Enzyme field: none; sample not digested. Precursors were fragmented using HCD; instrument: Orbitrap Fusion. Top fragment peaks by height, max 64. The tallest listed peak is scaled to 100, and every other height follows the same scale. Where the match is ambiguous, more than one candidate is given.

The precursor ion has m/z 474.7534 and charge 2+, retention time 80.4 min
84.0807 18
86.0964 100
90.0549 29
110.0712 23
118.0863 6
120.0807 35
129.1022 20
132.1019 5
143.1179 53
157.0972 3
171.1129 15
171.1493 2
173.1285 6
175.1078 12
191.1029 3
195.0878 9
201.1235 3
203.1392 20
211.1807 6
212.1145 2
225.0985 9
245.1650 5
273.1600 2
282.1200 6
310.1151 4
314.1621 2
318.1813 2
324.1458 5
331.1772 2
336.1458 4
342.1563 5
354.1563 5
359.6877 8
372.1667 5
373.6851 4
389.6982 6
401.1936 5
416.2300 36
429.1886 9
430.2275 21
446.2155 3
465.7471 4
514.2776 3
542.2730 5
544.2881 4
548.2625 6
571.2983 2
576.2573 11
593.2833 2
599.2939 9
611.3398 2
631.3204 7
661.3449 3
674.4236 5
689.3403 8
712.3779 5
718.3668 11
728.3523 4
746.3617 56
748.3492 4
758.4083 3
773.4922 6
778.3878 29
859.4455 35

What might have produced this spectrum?
GLFSHGFLA (prob. 99%)

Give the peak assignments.
86.0964 (imm(L/I)), 90.0549 (y1), 110.0712 (imm(H)), 120.0807 (imm(F)), 143.1179 (a2), 171.1129 (b2), 195.0878 (internal HG), 203.1392 (y2), 225.0985 (internal SH), 282.1200 (internal SHG), 318.1813 (b3), 342.1563 (internal HGF), 354.1563 (internal FSH-H2O), 372.1667 (internal FSH), 373.6851 (b7++), 389.6982 (y7++), 429.1886 (internal FSHG), 430.2275 (b8++), 465.7471 (precursor-H2O++), 514.2776 (a5), 542.2730 (b5), 544.2881 (y5), 571.2983 (a6), 599.2939 (b6), 631.3204 (y6), 718.3668 (a7), 728.3523 (b7-H2O), 746.3617 (b7), 778.3878 (y7), 859.4455 (b8)